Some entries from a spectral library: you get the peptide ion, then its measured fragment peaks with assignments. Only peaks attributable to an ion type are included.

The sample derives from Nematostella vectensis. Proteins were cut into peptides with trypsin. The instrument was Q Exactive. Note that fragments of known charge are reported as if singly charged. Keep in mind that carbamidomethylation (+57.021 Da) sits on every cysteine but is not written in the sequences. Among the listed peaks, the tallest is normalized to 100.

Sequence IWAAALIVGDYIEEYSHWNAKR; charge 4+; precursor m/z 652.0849
185.128 / 4.0 <int AL>
185.165 / 7.1 <int IV-CO>
213.160 / 3.5 <int IV>
214.120 / 5.9 <int AAA>
243.134 / 2.6 <int IE>
272.125 / 3.0 <int VGD>
272.175 / 8.2 <a2>
298.212 / 3.1 <int ALI>
300.171 / 3.5 <b2>
327.203 / 10.6 <int AAAL>
336.118 / 7.5 <int GDY>
400.198 / 3.4 <int WAAA>
485.285 / 2.5 <a5>
513.283 / 20.2 <b5>
531.265 / 3.6 <y8^2+>
595.789 / 7.2 <y9^2+>
598.368 / 2.8 <a6>
626.366 / 39.5 <b6>
674.371 / 11.1 <y5>
739.450 / 9.4 <b7>
811.431 / 3.2 <y6>
812.430 / 3.2 <y6 isotope>
855.890 / 11.9 <y13^2+>
875.403 / 3.3 <y14-H2O^2+>
898.462 / 10.7 <y7>
925.433 / 2.7 <y15-NH3^2+>
933.943 / 29.9 <y15^2+>
990.486 / 8.6 <y16^2+>
1061.532 / 10.1 <y8>
1190.573 / 6.2 <y9>
1319.614 / 17.4 <y10>
1432.703 / 30.1 <y11>
1595.759 / 19.2 <y12>
1767.805 / 100.0 <y14>
Match confidence: 99%

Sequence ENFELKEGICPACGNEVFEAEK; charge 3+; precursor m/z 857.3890
215.139 / 3.4 <int EL-CO>
216.098 / 9.0 <a2>
226.082 / 10.6 <b2-H2O>
243.133 / 5.2 <int EL>
244.092 / 14.0 <b2>
249.123 / 4.7 <int FE-CO>
258.145 / 7.5 <y2-H2O>
276.155 / 3.9 <y2>
277.118 / 13.0 <int FE>
347.192 / 12.4 <y3>
363.167 / 5.0 <a3>
373.150 / 10.1 <b3-H2O>
390.203 / 3.9 <int FEL>
391.161 / 5.2 <b3>
460.184 / 3.7 <int EGIC>
476.238 / 8.2 <y4>
502.191 / 15.0 <b4-H2O>
520.203 / 7.5 <b4>
615.273 / 10.6 <b5-H2O>
623.301 / 21.7 <y5>
633.290 / 3.8 <b5>
659.309 / 10.9 <b11^2+>
722.370 / 12.7 <y6>
851.415 / 9.9 <y7>
890.432 / 3.9 <b7>
929.443 / 4.3 <b8-H2O>
947.447 / 5.0 <b8>
965.456 / 8.1 <y8>
1022.477 / 42.9 <y9>
1042.510 / 6.7 <b9-H2O>
1060.533 / 4.2 <b9>
1182.511 / 45.1 <y10>
1220.567 / 6.9 <b10>
1253.538 / 11.0 <y11>
1350.601 / 100.0 <y12>
1510.625 / 18.6 <y13>
1937.870 / 6.2 <y17>
2050.964 / 14.0 <y18>
2327.070 / 7.8 <y20>
Match confidence: 99%

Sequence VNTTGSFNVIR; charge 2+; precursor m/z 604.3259
86.097 / 32.1 <Imm-L/I>
87.056 / 13.3 <Imm-N>
112.087 / 7.3 <Imm-R-NH3>
120.081 / 12.5 <Imm-F>
157.109 / 4.8 <y1-H2O>
158.092 / 12.1 <y1-NH3>
159.077 / 2.1 <int TG>
175.119 / 100.0 <y1>
185.092 / 5.2 <int TT-H2O>
186.124 / 20.8 <a2>
188.103 / 4.2 <int NT-CO>
197.092 / 14.0 <b2-NH3>
198.088 / 5.4 <int NT-H2O>
203.103 / 4.4 <int TT>
214.118 / 55.7 <b2>
216.098 / 14.5 <int NT>
288.203 / 9.1 <y2>
297.155 / 5.8 <b3-H2O>
315.165 / 18.2 <b3>
387.268 / 3.4 <y3>
438.238 / 1.5 <y8-H2O^2+>
501.313 / 6.0 <y4>
648.376 / 11.1 <y5>
735.417 / 14.3 <y6>
792.435 / 64.0 <y7>
893.483 / 39.4 <y8>
976.527 / 8.9 <y9-H2O>
994.532 / 45.5 <y9>
1090.565 / 18.1 <y10-H2O>
1091.550 / 2.7 <y10-NH3>
1108.563 / 4.2 <y10>
Match confidence: 99%